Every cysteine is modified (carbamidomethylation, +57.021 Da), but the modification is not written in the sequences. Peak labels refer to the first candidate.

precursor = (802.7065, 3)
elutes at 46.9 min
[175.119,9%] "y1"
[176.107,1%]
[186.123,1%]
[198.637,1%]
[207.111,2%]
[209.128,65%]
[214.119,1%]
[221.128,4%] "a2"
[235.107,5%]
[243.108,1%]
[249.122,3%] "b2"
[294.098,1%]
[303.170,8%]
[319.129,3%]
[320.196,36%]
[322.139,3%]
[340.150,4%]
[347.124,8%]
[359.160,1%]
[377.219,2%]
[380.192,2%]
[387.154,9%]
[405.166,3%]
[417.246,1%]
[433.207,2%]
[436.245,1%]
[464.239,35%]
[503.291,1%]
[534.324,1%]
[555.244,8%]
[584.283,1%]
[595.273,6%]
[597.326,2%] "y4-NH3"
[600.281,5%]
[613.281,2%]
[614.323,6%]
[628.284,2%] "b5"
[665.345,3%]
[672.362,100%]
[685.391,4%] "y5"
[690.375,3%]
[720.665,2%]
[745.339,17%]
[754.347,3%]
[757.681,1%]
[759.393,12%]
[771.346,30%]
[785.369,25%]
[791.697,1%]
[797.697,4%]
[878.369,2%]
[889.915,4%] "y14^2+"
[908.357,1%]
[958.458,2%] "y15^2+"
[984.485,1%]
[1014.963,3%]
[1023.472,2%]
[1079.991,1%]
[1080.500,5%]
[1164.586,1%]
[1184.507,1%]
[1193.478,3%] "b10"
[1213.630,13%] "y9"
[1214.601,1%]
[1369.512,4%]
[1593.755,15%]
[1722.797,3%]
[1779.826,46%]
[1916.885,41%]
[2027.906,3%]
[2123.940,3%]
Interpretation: FTNQHGETYDVNWEAPWRR
Certainty: strong, 90%
Modifications: none
Elemental formula: C108H148N32O32
Theoretical neutral mass: 2405.0937 Da
Error: +1.6 ppm
Intensity explained: 7%
Source protein: lysine--tRNA ligase (SMACR_01083, A0A8S8ZWU0)
Position in protein: 391-409
Species: Sordaria macrospora
Observed mass: 2405.098 Da
Residues the ladder does not order: F1-T2, N3-Q4, G6-D10, V11-E14, A15-R18

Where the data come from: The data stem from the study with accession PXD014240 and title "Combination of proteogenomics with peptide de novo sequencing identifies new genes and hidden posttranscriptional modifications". Species sampled: Sordaria macrospora. The proteins had been digested by trypsin.